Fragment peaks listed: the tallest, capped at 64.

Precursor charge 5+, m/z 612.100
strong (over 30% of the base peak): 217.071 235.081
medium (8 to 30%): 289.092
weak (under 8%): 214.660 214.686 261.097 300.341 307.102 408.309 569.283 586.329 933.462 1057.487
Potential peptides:
#1 SSSGLLEWDSKSDALETLGFLNHYQMK 0.60
#2 none of these 0.40
Observed mass: 3055.464 Da
Fragment matches: y4+ 569.283, y7+ 933.462

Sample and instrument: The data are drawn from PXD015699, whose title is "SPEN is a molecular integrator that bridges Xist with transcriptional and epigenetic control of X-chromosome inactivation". Organism: Mus musculus. Sample details: material: nuclear extract; extract: GFP-trap immunoprecipitate. Proteolytic enzyme: trypsin. The instrument in this experiment was Q Exactive HF-X; ions were fragmented by HCD.